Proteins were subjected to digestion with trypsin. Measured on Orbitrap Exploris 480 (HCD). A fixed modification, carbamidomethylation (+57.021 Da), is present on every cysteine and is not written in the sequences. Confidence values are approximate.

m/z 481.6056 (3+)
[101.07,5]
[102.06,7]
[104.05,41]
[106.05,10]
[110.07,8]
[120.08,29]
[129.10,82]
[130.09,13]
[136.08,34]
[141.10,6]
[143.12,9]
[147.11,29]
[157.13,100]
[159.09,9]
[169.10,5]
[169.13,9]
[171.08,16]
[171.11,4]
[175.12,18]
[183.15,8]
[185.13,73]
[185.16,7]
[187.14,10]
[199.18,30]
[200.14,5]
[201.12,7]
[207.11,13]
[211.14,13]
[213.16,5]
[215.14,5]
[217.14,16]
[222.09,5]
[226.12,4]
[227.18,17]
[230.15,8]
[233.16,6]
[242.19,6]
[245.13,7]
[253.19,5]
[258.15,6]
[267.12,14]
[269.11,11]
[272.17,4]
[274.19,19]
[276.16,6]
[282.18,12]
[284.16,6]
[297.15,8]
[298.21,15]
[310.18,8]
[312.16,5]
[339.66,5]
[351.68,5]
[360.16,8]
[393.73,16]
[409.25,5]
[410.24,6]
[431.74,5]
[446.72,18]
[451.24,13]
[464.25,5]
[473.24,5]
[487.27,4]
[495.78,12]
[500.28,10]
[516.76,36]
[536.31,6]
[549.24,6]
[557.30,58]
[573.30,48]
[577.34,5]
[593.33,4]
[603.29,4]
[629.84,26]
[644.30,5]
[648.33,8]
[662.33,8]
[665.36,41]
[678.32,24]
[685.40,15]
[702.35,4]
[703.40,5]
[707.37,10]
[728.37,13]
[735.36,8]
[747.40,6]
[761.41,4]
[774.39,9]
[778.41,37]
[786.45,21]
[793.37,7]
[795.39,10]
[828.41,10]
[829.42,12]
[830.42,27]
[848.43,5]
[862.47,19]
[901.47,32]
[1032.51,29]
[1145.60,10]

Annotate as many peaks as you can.
175.12 = y1 | 274.19 = y2 | 500.28 = y4 | 557.30 = y5 | 685.40 = y6 | 786.45 = y7 | 393.73 = y7^2+ | 901.47 = y8 | 451.24 = y8^2+ | 1032.51 = y9 | 516.76 = y9^2+ | 1145.60 = y10 | 573.30 = y10^2+ | 629.84 = y11^2+ | 665.36 = y12^2+ | 185.13 = b2 | 298.21 = b3 | 157.13 = a2 | 199.18 = IL-CO internal | 217.14 = LM-CO internal | 227.18 = IL internal | 230.15 = TK internal | 245.13 = LM internal | 360.16 = LMD internal | 102.06 = imm. E | 104.05 = imm. M

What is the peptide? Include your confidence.
IAILMDTKGPEVR
ID confidence: 99%

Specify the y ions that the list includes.
y1, y2, y4, y5, y6, y7, y8, y9, y10, y11 and y12.

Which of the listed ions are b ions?
b2 and b3.

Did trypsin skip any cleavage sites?
1 in total, after K8.